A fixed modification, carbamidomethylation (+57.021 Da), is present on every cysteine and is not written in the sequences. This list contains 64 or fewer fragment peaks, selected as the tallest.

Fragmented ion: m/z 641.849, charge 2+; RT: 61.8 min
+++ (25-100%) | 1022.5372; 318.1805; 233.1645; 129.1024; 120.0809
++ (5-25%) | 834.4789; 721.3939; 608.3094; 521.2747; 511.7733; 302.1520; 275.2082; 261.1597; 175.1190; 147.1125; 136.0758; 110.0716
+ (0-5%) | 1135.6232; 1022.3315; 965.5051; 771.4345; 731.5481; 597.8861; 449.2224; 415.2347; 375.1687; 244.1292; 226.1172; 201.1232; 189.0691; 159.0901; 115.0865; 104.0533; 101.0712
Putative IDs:
1. FIGMLISMDKK 0.99
Modified residues: none; Elemental formula: C58H99N13O15S2; Calculated mass: 1281.6825 Da; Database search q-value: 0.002; Neutral mass: 1281.683 Da; Termini: one end was not made by the enzyme
Peak labels:
imm M 104.0533
imm F 120.0809
y1-H2O 129.1024
y1 147.1125
int GM 189.0691
int IS 201.1232
a2 233.1645
int DK 244.1292
b2 261.1597
y2 275.2082
int IGM 302.1520
b3 318.1805
int MDK 375.1687
int IGML 415.2347
b4 449.2224
y9++ 511.7733
y4 521.2747
y5 608.3094
y6 721.3939
y7 834.4789
y8 965.5051
y9 1022.5372
y10 1135.6232

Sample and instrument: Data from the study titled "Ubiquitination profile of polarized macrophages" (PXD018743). Organism of origin: Mus musculus. Sample conditions: material: macrophages; treatment: lipopolysaccharide; extract: K-ε-GG ubiquitin remnant peptide enrichment. Proteins were cut into peptides with trypsin. Peptides were fragmented with HCD and the spectra were recorded on Q Exactive.